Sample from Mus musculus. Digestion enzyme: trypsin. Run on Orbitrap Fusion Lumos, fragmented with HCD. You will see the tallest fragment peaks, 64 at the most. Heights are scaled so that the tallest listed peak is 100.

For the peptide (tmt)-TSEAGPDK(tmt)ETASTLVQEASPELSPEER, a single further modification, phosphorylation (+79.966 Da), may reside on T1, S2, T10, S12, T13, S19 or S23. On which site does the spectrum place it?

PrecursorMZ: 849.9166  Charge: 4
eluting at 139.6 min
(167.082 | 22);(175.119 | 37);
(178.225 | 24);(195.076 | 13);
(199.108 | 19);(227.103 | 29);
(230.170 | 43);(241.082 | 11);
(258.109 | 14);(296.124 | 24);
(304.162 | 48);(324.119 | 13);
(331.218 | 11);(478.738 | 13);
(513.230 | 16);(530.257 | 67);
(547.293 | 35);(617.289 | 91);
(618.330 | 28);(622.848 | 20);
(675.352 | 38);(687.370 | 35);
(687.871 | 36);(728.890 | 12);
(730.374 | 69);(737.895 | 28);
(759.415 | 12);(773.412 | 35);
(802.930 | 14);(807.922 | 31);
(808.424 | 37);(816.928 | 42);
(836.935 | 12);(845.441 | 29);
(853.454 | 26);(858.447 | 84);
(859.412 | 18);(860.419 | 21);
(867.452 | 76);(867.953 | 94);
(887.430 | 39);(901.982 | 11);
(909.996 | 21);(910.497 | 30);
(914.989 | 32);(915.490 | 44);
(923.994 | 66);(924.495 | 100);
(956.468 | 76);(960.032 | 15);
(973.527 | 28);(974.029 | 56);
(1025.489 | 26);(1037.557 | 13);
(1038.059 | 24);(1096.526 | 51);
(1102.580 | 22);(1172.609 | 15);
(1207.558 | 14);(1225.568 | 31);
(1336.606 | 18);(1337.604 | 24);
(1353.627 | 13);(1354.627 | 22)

Compatible with y5 at 617.289, y6 at 730.374 and y8 at 956.468: S19. Not compatible: S23. S19 fits b13^2+ at 867.452, b14^2+ at 923.994 and b15^2+ at 973.527; the alternative, T13, fails to. The observation of b12^2+ at 816.928, b13^2+ at 867.452 and b14^2+ at 923.994 is consistent with S19 and inconsistent with S12. Assigned site S19: (tmt)-TSEAGPDK(tmt)ETASTLVQEAS(ph)PELSPEER.

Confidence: 0.99
Peak labels:
  175.12 y1
  199.11 PE-28 internal
  227.10 PE internal
  230.17 whole tag
  258.11 QE internal
  304.16 y2
  331.22 b1
  478.74 y8^2+
  513.23 y4-17
  530.26 y4
  547.29 b3
  617.29 y5
  618.33 b4
  622.85 b8^2+
  675.35 b5
  687.37 b9^2+
  687.87 b9^2+ iso1
  728.89 b10-18^2+
  730.37 y6
  737.90 b10^2+
  773.41 b11^2+
  807.92 b12-18^2+
  808.42 b12-18^2+ iso1
  816.93 b12^2+
  858.45 b13-18^2+
  859.41 y7
  867.45 b13^2+
  867.95 b13^2+ iso1
  887.43 b7
  914.99 b14-18^2+
  915.49 b14-18^2+ iso1
  923.99 b14^2+
  924.50 b14^2+ iso1
  956.47 y8
  973.53 b15^2+
  974.03 b15^2+ iso1
  1025.49 y9-98
  1037.56 b16^2+
  1038.06 b16^2+ iso1
  1096.53 y10-98
  1225.57 y11-98
  1353.63 y12-98